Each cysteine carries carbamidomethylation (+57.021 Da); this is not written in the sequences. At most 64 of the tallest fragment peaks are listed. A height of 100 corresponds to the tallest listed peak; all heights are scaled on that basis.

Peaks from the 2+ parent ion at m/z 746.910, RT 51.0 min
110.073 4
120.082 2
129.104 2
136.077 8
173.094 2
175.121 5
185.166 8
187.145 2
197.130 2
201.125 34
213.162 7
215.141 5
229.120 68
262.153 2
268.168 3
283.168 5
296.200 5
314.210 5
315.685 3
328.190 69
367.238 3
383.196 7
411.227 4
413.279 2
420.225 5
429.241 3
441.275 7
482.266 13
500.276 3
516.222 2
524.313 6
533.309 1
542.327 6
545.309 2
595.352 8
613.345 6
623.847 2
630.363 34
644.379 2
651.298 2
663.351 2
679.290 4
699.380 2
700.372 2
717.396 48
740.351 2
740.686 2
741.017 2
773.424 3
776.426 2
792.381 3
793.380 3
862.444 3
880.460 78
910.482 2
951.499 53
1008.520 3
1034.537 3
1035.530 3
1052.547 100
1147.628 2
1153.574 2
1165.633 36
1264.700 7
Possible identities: {"DIVITAYSPLGTSR": "99%"}
Intensity explained: 88%
Bond coverage: 11 of 13
Taxon: Homo sapiens
Residues the ladder does not order: D1-I2, G11-T12
Peak identities: [(175.121, "y1"), (262.153, "y2"), (420.225, "y4"), (533.309, "y5"), (630.363, "y6"), (717.396, "y7"), (880.460, "y8"), (951.499, "y9"), (1052.547, "y10"), (1165.633, "y11"), (1264.700, "y12"), (229.120, "b2"), (328.190, "b3"), (441.275, "b4"), (542.327, "b5"), (776.426, "b7"), (699.380, "y7-H2O"), (700.372, "y7-NH3"), (862.444, "y8-H2O"), (1034.537, "y10-H2O"), (1035.530, "y10-NH3"), (1147.628, "y11-H2O"), (623.847, "y12-H2O²⁺"), (524.313, "b5-H2O"), (595.352, "b6-H2O"), (201.125, "a2"), (413.279, "a4"), (173.094, "internal TA"), (185.166, "internal IV-CO"), (187.145, "internal IT-CO"), (197.130, "internal IT-H2O"), (213.162, "internal IV"), (215.141, "internal IT"), (268.168, "internal PLG"), (296.200, "internal VIT-H2O"), (314.210, "internal VIT"), (136.077, "imm. Y")]

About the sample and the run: Derived from Homo sapiens. These are HCD spectra.